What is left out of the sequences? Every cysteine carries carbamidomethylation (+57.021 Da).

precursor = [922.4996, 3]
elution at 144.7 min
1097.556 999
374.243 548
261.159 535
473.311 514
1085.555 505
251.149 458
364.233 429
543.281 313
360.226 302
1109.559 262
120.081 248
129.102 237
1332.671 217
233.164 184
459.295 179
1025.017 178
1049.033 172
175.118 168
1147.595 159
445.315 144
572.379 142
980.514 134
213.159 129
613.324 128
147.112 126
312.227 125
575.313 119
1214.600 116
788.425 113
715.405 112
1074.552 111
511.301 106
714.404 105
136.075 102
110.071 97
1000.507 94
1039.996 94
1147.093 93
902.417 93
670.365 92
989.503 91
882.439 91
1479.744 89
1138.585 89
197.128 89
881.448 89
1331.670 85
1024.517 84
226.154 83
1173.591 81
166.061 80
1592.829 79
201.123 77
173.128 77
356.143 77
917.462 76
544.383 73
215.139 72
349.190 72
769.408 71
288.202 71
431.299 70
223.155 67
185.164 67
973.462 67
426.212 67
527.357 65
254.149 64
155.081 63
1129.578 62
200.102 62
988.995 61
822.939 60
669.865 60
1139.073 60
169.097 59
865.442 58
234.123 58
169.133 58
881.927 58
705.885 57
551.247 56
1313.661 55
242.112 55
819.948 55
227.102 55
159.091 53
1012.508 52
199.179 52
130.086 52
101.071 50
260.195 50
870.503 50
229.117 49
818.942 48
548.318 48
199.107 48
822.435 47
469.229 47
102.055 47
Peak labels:
175.118: y1+
288.202: y2+
575.313: y5+
788.425: y7+
917.462: y8+
1085.555: y10+
543.281: y10++
1214.600: y11+
1313.661: y12+
1000.507: y18++
1049.033: y19++
1097.556: y20++
1147.093: y21++
261.159: b2+
374.243: b3+
473.311: b4+
572.379: b5+
1138.585: y21-NH3++
233.164: a2+
445.315: a4+
544.383: a5+
169.097: int. PA
169.133: int. VP-CO
185.164: int. LV-CO
197.128: int. VP
199.107: int. EP-CO
201.123: int. VE-CO
213.159: int. LV
227.102: int. EP
229.117: int. VE
312.227: int. LVV
360.226: int. FLV
459.295: int. FLVV
548.318: int. PPPQK
101.071: immonium Q
102.055: immonium E
120.081: immonium F
1147.595: y21++ iso1
Peptide call: LFLVVPPPQKDFAVEPAENVSEALR, 99%
Elemental formula: C128H201N31O37
Monoisotopic mass: 2764.4800 Da
Bonds covered: 14 of 24
Protein match: NHS-like protein 1 (NHSL1, Q5SYE7)
Taxon: Homo sapiens
Precursor neutral mass: 2764.477 Da
Residues the ladder does not order: L1-F2, P8-A13, P16-A17, N19-V20, S21-A23

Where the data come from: Material from Homo sapiens was analysed. Recorded for this sample: method: strong cation exchange fractionation; extract: strong cation exchange peptide fraction; fraction: SCX fraction X. The enzyme used for digestion was trypsin. Fragmented by HCD.